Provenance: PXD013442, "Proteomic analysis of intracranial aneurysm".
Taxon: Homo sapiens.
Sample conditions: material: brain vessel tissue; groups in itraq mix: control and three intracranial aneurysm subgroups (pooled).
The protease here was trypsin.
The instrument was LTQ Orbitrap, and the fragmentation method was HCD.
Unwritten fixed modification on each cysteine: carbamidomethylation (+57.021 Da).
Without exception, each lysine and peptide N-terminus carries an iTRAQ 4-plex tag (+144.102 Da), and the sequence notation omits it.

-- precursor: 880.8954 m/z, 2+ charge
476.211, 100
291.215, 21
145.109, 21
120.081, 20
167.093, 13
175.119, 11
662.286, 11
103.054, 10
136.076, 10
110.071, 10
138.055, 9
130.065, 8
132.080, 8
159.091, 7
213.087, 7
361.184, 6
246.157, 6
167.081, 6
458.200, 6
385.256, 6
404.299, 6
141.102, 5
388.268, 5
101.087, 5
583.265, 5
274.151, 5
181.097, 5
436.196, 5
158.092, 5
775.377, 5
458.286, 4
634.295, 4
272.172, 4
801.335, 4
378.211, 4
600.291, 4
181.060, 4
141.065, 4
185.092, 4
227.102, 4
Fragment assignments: 476.21 = b3, 145.11 = tag ion, 120.08 = imm. F, 175.12 = y1, 662.29 = b4, 159.09 = imm. W, 361.18 = b2, 246.16 = a1, 458.20 = b3-H2O, 583.27 = y4, 274.15 = b1, 436.20 = y3, 158.09 = y1-NH3, 775.38 = b5, 634.30 = a4, 801.34 = y6
First choice: ESDWLGQSMFTCR
Assignment confidence: 99%
Intensity explained: 57%
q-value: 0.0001
Protein: Immunoglobulin heavy constant mu (IGHM, P01871)
Residues: 186-198
Species: Homo sapiens
Precursor neutral mass: 1759.776 Da